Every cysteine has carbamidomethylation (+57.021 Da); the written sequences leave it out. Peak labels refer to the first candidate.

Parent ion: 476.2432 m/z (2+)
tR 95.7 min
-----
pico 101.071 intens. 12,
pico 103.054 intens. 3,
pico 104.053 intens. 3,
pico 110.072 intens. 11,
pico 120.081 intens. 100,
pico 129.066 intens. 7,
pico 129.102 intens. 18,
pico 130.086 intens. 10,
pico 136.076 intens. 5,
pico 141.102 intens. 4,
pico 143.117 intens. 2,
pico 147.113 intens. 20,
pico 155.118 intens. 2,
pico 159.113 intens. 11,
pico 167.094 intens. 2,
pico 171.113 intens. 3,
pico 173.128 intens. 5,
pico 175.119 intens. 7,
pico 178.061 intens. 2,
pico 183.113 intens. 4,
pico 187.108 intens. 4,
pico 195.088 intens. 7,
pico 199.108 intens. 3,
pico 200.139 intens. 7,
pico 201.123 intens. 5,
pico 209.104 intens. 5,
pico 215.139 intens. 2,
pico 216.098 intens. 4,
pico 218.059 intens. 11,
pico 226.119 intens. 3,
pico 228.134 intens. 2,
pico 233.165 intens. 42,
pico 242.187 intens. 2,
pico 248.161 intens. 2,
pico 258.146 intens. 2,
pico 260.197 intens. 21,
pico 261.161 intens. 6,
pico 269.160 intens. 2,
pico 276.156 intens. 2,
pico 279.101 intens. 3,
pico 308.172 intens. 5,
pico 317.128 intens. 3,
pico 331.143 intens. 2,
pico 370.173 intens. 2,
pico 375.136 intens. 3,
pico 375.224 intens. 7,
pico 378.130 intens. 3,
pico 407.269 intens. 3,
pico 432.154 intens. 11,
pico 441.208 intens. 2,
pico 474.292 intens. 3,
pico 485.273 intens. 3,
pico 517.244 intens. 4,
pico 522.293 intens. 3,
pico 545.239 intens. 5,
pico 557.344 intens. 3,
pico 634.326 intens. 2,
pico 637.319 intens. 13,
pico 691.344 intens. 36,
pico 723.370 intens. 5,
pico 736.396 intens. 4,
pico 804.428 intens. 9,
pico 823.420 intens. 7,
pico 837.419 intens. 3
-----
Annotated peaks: y1 = 147.113; y2 = 260.197; y3 = 407.269; y4 = 522.293; y5 = 637.319; y7 = 823.420; b2 = 129.066; b3 = 216.098; y1-18 = 129.102; y1-17 = 130.086; y2-18 = 242.187; a2 = 101.071; ASV internal = 258.146; DDF internal = 378.130; imm(F) = 120.081
Best candidate: GASVDDFLK (confident)
Modified residues: none
Chemical formula: C42H66N10O15
Calculated mass: 950.4709 Da
Mass error: +1.0 ppm
Bonds covered: 7 of 8
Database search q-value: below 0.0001
Protein match: RIMS-binding protein 2 (RIMBP2, O15034)
Protein positions: 719-727
Organism: Homo sapiens

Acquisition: The sample originates from Homo sapiens. Experimental condition: material: brain tissue; clinical group: idiopathic Parkinson's disease. Proteins were cut into peptides with trypsin. MS/MS on Q Exactive HF, fragmentation by HCD.